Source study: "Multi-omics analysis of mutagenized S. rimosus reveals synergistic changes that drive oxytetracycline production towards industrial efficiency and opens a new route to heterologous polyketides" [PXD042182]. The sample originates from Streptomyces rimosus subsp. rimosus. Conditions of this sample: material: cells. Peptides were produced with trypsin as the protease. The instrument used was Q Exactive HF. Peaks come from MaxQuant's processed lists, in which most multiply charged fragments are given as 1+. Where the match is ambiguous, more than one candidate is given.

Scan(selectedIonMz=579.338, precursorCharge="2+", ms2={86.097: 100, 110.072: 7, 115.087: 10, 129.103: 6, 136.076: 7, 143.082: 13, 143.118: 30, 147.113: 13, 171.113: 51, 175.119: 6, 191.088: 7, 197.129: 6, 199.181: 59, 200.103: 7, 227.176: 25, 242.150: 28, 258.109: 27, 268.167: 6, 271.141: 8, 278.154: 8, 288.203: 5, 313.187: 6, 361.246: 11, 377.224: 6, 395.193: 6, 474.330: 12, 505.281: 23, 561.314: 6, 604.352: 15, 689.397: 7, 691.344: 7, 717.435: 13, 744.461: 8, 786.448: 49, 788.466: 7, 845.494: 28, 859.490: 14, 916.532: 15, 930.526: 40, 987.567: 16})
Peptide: VAAAGALVGAVMK (very strong)
Monoisotopic mass: 1156.6638 Da | Bonds covered: 10 of 12 | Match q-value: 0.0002 | From protein: Aspartyl/glutamyl-tRNA(Asn/Gln) amidotransferase subunit B (gatB, A0ABY3YYM5) | Protein positions: 467-479 | Organism: Streptomyces rimosus | Neutral mass: 1156.661 Da | Order taken from the database: V1-A2, G9-A10
Assigned peaks:
ion	m/z
L/I immonium	86.10
b2	171.11
a2	143.12
y9	845.49
b3	242.15
y5	505.28
y11	987.57
y10	916.53
y6	604.35
y7	717.44
int(AA)	143.08
y1	147.11
int(AA-CO)	115.09
int(AAAG)	271.14
y2	278.15
y8	788.47
int(AAG)	200.10
y3	377.22
b4	313.19
y1-H2O	129.10